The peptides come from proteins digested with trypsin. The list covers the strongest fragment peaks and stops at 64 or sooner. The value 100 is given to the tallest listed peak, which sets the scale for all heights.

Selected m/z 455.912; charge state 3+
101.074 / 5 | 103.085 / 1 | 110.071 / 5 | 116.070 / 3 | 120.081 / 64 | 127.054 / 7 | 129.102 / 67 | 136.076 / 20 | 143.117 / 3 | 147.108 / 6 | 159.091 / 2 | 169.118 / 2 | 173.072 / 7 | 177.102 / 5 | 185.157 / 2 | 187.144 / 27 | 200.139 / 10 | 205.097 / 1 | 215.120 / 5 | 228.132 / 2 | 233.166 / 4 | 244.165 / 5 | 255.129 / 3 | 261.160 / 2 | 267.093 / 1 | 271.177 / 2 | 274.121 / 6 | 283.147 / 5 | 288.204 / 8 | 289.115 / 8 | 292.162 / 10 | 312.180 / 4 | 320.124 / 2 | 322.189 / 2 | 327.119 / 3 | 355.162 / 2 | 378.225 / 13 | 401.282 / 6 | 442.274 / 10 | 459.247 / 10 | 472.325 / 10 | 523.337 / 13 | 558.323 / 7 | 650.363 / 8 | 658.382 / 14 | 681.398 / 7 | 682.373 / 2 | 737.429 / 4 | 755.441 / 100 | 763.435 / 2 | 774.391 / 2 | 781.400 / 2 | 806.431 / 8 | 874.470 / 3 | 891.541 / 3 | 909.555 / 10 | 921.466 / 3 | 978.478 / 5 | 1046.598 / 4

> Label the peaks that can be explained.
y_2 +LR (288.204); y_3 +I (401.282); y_4 +A (472.325); y_6 +GE (658.382); y_7 +P (755.441); y_7++ (378.225); y_8++ +K (442.274); y_9 +Y (1046.598); b_3 +DGF (320.124); y_2-NH3 (271.177); y_7-H2O (737.429); int(GF-CO) (177.102); int(GF) (205.097); int(PGEA) (355.162); immonium F (120.081); immonium Y (136.076)

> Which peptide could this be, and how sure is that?
DGFYKPGEAILR
Est. probability: 0.99

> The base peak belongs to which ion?
Peak m/z 755.441 -> y_7: the last 7 residues (PGEAILR), charge 1+.

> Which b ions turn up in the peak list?
b3.

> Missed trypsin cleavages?
The peptide contains none.